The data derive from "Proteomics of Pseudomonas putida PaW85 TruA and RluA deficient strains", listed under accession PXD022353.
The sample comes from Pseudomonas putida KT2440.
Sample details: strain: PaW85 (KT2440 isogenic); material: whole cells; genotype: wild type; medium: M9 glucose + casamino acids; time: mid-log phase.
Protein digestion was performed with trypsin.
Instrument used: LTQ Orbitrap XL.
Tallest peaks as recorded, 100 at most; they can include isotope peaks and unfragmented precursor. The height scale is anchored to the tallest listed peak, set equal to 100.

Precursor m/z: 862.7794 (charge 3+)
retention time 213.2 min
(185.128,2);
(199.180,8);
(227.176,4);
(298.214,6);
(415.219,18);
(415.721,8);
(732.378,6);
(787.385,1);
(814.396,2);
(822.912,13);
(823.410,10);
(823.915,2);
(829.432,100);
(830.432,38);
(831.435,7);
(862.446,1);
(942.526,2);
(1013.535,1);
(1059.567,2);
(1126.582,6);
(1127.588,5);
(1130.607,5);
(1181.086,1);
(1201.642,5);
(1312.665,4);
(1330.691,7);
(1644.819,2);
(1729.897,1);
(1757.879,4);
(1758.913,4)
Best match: LIESQGDRLNWFNAIPGAFNPAR (90%)
PTMs: none
Explained intensity: 89%
Cleavages seen: 7 of 22
Protein match: NADH-quinone oxidoreductase subunit G (nuoG, Q88FH2)
Organism: Pseudomonas putida
Neutral mass: 2585.316 Da
Order not fixed by the main ion series: E3-N10, F12-N13, G17-R23
Marked peaks: [(829.432, "y8"), (830.432, "y8 13C"), (415.219, "y8++"), (822.912, "b14++"), (823.410, "b14++ 13C"), (415.721, "y8++ 13C"), (199.180, "a2"), (831.435, "y8 13C2"), (1126.582, "b10"), (732.378, "y7"), (1127.588, "b10 13C"), (227.176, "b2"), (1757.879, "b15"), (1312.665, "b11"), (814.396, "b14-NH3++"), (823.915, "b14++ 13C2"), (942.526, "y9"), (185.128, "AI internal"), (1644.819, "b14"), (787.385, "b13++"), (1729.897, "a15"), (1013.535, "y10")]